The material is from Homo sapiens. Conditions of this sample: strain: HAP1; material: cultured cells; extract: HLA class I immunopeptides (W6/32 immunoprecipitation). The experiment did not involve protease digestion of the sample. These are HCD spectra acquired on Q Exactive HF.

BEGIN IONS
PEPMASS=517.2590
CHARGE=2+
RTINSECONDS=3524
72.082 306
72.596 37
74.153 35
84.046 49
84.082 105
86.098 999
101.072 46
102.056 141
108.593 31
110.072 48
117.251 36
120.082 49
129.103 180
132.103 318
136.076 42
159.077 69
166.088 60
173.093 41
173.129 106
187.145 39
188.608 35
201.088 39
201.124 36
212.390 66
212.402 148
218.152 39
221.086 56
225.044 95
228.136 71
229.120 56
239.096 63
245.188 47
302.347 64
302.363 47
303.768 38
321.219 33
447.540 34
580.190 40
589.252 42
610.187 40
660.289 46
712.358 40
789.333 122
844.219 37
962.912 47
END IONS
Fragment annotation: Imm-E-H2O (84.046), Imm-K-NH3 (84.082), Imm-L/I (86.098), Imm-E (102.056), y1 (132.103), y2 (245.188), b5 (589.252), b6 (660.289), b7 (789.333)
Proposed sequence: KESEDAELL, probability 98%
Monoisotopic mass: 1032.4975 Da
Precursor error: +5.7 ppm
Matched intensity: 45%
Bond coverage: 4 of 8
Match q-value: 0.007
Protein: Regulator of microtubule dynamics protein 1 (RMDN1, Q96DB5)
Protein positions: 110-118
Order taken from the database: K1-D5